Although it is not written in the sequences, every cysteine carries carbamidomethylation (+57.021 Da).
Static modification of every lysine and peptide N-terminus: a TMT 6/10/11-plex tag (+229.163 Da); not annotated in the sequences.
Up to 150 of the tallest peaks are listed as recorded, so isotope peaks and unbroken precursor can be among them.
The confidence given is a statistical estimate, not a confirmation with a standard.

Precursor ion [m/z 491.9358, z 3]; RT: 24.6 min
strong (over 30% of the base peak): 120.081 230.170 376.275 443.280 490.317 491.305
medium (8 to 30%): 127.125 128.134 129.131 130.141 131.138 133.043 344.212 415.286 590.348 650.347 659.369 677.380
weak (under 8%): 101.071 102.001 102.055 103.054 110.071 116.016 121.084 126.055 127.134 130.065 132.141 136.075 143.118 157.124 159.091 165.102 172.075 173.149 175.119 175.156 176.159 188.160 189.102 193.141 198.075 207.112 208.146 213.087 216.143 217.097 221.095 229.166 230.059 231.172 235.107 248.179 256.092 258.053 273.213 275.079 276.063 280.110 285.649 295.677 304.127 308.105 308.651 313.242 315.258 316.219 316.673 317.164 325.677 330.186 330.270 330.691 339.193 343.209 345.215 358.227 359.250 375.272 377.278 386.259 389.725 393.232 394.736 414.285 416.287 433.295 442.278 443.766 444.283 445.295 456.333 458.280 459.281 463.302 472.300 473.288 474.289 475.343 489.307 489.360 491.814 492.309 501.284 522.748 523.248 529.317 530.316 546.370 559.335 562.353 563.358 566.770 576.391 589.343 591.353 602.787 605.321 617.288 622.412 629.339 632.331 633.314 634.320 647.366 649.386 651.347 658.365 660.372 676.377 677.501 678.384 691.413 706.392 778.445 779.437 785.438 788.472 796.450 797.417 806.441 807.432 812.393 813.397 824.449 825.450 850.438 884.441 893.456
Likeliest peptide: NVFSFCNK (very high)
PTMs: only the fixed ones; Monoisotopic mass: 1472.7852 Da; Bonds covered: 7 of 7; From protein: E3 SUMO-protein ligase RanBP2 (LOC776067, A0A8V0YKW9); Organism: Gallus gallus; Order taken from the database: none
Interpreted peaks:
imm. F	120.081
y1	376.275
b2	443.280
cleaved tag	230.170
y2	490.317
reporter ion	130.141
b4	677.380
reporter ion	128.134
reporter ion	129.131
reporter ion	131.138
reporter ion	127.125
b3	590.348
y3	650.347
b4-H2O	659.369
b1	344.212
imm. C(cam)	133.043
a2	415.286
a3	562.353
y2-NH3	473.288
y1 isotope	377.278
int(FS-CO)	207.112
a4	649.386
b4 isotope	678.384
a5	796.450
imm. F isotope	121.084
b5	824.449
b4-H2O isotope	660.372
b3 isotope	591.353
y3-NH3	633.314
y3++	325.677
b2 isotope	444.283
y3 isotope	651.347
y4	797.417
b5-H2O	806.441
y3-NH3++	317.164
cleaved tag isotope	231.172
int(FS-H2O)	217.097
a3 isotope	563.358
a1	316.219
int(FS)	235.107
y5	884.441
y2-NH3 isotope	474.289
reporter ion isotope	132.141
int(CN)	275.079
int(FC)	308.105
b5 isotope	825.450
b1 isotope	345.215
y3-NH3 isotope	634.320
reporter ion	127.134
int(FC-CO)	280.110
y1-NH3	359.250
a2 isotope	416.287

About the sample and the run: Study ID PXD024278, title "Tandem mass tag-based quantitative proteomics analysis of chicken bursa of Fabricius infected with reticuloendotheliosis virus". The biological source of the sample is Gallus gallus. The sample: strain: specific-pathogen-free chicken; material: bursa of Fabricius; fraction: 5. The enzyme used for digestion was trypsin. Fragmentation was carried out by HCD, with Q Exactive Plus as the instrument.